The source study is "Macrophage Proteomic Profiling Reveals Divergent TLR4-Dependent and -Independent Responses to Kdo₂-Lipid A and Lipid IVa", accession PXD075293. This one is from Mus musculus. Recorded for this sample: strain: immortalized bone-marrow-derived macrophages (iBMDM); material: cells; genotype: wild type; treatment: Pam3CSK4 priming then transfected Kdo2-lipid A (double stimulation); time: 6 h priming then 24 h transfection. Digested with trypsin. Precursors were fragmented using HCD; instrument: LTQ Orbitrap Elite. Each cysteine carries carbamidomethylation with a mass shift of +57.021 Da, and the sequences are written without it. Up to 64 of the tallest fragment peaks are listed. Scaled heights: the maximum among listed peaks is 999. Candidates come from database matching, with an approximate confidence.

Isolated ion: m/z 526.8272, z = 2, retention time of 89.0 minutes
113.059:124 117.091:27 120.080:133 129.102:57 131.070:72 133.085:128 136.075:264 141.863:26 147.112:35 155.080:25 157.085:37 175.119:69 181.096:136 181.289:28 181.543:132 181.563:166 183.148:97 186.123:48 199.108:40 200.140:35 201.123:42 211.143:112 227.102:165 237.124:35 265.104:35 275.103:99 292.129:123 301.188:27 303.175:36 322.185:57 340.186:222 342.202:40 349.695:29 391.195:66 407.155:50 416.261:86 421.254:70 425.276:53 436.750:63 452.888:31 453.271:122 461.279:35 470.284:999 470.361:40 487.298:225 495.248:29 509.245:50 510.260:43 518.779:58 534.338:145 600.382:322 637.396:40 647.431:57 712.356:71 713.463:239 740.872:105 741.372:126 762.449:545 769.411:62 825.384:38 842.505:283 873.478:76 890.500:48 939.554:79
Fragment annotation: 175.119 is y1, 303.175 is y2, 416.261 is y3, 487.298 is y4, 600.382 is y5, 713.463 is y6, 842.505 is y7, 939.554 is y8, 470.284 is y8^2, 211.143 is b2, 340.186 is b3, 453.271 is b4, 637.396 is b6, 461.279 is y8-H2O^2, 183.148 is a2, 425.276 is a4, 199.108 is int(PE-CO), 227.102 is int(PE)
Peptide call: LPEILALQR
Estimated confidence: 99%
PTMs: none
Chemical formula: C48H85N13O13
Theoretical neutral mass: 1051.6390 Da
Precursor mass error: +0.8 ppm
Share of listed intensity explained: 46%
Residues whose order the peaks leave open: none